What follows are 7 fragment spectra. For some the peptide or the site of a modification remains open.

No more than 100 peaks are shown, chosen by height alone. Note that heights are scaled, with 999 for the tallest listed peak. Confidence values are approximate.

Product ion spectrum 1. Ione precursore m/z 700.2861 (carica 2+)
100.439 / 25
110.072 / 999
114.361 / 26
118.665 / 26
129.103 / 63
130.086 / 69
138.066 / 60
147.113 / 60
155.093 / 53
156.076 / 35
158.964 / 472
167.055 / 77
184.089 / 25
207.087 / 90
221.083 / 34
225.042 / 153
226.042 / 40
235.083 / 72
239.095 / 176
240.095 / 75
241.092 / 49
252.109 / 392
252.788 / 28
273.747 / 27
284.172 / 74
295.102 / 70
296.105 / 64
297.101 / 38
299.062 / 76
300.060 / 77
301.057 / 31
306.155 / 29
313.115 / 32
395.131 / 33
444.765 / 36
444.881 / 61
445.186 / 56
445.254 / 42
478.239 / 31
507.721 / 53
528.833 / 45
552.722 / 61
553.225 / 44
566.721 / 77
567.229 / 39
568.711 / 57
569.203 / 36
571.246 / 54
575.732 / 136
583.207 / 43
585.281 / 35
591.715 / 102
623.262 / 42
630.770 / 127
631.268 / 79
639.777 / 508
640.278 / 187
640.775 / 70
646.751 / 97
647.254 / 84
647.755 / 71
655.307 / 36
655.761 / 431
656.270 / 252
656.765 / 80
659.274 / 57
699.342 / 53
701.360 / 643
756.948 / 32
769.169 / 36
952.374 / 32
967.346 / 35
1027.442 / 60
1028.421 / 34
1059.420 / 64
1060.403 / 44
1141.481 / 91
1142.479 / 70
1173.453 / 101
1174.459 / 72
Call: unknown

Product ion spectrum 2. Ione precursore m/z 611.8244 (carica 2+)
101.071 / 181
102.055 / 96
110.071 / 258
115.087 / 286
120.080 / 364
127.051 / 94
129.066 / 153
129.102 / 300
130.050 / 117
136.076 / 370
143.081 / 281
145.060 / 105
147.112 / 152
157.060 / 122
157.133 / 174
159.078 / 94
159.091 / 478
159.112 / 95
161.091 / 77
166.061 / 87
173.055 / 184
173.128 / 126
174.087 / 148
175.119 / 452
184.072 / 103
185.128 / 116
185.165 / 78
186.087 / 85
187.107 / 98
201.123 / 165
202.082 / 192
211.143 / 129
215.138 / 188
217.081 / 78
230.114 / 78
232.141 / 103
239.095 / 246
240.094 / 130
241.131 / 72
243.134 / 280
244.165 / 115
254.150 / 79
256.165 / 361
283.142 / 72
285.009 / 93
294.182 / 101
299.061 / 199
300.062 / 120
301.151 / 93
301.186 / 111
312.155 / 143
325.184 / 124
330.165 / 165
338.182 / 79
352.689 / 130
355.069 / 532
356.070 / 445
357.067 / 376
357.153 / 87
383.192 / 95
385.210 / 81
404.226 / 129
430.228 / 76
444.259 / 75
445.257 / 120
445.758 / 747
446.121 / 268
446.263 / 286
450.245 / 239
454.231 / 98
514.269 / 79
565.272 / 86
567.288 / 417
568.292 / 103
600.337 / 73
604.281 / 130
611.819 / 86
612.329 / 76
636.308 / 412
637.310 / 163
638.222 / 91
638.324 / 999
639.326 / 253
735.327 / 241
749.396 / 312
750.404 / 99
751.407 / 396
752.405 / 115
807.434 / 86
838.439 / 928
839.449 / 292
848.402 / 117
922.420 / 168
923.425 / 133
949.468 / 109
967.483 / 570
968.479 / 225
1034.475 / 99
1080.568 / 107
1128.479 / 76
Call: not identified

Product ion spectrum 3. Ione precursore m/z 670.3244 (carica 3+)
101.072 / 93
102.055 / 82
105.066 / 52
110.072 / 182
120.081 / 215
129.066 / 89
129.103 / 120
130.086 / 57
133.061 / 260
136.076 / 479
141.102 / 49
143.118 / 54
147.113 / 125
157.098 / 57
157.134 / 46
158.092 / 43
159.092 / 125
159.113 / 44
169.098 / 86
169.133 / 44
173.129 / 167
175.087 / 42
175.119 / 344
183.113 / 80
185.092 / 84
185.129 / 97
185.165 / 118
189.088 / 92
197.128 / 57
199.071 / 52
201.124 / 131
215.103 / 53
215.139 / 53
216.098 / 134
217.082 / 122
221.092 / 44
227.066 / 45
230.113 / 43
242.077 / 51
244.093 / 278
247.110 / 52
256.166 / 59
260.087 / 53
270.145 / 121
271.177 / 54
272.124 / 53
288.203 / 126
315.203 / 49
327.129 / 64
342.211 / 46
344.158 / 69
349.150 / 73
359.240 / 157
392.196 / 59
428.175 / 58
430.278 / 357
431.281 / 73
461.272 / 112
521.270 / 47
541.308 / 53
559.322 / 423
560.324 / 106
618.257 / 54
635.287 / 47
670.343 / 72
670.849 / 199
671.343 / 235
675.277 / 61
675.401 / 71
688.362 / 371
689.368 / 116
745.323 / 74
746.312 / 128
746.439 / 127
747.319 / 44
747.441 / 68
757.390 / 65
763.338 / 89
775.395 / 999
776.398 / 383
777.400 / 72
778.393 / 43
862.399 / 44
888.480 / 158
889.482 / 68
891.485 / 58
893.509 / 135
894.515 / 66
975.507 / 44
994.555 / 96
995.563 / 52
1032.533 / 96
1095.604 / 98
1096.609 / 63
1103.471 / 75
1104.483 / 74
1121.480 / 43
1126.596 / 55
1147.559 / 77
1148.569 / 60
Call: no peptide assigned

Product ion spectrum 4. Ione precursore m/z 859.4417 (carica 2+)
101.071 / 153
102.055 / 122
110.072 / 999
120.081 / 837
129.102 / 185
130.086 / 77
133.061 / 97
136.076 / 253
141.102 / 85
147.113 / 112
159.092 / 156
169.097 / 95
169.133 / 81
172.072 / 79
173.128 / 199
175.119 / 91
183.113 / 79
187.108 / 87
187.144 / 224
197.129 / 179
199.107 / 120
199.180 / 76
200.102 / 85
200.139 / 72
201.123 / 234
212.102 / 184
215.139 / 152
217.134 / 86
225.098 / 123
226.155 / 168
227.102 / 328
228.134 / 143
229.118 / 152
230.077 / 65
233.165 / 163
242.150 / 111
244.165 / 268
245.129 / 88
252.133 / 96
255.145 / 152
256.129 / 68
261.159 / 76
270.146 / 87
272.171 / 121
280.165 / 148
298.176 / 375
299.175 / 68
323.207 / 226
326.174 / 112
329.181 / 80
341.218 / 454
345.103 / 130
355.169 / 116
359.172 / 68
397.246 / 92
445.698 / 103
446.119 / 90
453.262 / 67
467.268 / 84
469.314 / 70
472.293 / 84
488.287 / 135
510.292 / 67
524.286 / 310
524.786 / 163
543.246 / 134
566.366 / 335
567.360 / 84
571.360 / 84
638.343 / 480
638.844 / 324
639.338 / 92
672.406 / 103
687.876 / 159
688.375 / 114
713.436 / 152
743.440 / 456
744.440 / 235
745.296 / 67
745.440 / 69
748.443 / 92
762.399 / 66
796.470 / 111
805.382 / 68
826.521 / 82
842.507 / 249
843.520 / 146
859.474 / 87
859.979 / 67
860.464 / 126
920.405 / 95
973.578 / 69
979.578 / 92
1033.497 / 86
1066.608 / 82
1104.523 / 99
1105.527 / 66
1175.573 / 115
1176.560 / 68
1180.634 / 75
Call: no confident match

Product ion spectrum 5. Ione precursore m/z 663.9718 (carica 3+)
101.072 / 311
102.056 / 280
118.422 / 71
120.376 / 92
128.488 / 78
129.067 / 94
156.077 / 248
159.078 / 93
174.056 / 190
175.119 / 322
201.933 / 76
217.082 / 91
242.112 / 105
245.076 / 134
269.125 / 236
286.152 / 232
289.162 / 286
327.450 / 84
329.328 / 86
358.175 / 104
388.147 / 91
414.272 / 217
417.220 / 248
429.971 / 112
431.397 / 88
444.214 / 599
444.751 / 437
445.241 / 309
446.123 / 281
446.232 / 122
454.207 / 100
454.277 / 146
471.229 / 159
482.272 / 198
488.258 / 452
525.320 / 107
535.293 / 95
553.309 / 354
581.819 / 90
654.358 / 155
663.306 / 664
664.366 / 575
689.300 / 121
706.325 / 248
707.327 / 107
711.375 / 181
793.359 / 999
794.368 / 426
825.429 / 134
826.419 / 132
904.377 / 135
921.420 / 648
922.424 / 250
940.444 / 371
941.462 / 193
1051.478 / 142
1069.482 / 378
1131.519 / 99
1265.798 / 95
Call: no reliable match

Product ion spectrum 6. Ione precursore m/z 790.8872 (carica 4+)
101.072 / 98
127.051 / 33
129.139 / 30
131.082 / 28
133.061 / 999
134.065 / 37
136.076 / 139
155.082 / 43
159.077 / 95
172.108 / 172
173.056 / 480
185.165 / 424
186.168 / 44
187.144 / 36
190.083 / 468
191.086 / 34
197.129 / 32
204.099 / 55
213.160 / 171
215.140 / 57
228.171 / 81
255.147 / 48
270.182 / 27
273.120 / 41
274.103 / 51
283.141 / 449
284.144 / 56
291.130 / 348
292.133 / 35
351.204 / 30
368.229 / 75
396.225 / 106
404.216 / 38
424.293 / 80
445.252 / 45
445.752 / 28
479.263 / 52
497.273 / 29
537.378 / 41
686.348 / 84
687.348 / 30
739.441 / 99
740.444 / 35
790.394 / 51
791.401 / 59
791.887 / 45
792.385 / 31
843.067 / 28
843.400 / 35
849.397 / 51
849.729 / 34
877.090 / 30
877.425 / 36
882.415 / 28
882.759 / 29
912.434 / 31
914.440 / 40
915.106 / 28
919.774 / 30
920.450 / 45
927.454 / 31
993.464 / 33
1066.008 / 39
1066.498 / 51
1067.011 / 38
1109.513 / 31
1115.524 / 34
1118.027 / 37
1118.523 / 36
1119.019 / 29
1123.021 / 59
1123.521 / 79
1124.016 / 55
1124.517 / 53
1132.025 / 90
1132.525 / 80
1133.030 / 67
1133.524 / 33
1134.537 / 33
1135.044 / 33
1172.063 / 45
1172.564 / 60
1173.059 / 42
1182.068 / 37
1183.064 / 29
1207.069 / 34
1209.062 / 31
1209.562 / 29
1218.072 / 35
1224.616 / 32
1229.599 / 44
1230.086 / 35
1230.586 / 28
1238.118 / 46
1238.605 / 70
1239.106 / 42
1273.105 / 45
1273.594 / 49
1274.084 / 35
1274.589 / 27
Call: unidentified

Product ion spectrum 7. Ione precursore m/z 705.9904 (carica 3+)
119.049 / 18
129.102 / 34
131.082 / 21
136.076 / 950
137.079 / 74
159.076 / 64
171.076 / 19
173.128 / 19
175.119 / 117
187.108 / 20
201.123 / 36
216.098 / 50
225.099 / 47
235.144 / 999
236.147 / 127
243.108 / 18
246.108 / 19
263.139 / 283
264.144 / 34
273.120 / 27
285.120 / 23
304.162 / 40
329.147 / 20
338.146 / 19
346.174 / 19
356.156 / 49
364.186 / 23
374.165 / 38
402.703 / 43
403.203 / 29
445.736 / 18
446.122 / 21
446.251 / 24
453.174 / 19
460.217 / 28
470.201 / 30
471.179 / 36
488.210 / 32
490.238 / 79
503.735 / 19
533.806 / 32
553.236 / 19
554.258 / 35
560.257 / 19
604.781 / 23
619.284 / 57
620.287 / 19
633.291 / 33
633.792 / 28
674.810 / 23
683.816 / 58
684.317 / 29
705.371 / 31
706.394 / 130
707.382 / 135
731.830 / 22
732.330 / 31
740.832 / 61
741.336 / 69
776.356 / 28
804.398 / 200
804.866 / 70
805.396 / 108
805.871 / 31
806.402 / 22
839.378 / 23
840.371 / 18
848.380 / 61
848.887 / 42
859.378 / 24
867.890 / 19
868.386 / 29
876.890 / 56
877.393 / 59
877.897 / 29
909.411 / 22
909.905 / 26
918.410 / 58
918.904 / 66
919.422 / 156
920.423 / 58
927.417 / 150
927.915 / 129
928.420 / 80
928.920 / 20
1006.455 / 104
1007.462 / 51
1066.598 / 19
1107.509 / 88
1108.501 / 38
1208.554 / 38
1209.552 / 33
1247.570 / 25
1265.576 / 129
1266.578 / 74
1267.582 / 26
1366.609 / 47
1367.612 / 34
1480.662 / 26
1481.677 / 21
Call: no peptide assigned

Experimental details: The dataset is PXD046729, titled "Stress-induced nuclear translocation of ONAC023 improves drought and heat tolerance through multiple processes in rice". Origin (species): Oryza sativa. The sample: strain: Zhonghua 11 (japonica); material: seedlings; extract: anti-FLAG immunoprecipitation, in-gel trypsin digest. Instrument | LTQ Orbitrap Velos.